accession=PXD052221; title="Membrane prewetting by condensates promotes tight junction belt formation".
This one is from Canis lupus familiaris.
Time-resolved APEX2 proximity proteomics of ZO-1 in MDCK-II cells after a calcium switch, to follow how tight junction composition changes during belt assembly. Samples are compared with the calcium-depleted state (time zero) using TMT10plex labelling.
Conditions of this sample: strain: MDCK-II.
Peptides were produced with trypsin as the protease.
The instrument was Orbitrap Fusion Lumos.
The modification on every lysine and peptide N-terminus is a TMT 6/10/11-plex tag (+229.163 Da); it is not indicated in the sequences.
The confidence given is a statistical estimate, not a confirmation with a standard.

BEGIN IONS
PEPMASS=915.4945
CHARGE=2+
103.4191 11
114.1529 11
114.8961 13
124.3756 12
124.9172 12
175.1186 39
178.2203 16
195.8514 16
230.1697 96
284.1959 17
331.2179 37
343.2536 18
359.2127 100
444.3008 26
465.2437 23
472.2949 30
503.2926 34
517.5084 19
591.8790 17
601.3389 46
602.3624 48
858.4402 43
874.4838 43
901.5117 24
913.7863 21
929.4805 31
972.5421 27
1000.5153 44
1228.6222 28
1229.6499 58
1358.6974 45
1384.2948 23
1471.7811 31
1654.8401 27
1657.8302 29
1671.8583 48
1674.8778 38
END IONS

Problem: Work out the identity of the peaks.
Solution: {"b1": 359.2127, "whole tag": 230.1697, "y11": 1229.6499, "y5": 602.3624, "b3": 601.3389, "y12": 1358.6974, "b7": 1000.5153, "b5": 858.4402, "y1": 175.1186, "a1": 331.2179, "y4": 503.2926, "b6": 929.4805, "y13": 1471.7811, "b2": 472.2949, "b9": 1228.6222, "y9": 972.5421, "a2": 444.3008, "y8": 901.5117}

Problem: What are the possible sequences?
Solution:
* EIEQEAAVEVSQLR (99%)

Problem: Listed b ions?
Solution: b1, b2, b3, b5, b6, b7 and b9.

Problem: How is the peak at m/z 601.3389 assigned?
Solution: That peak, m/z 601.3389, is b3: the first 3 residues (EIE), charge 1+.

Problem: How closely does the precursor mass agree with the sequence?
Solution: Computed m/z 915.4939, giving +0.6 ppm error.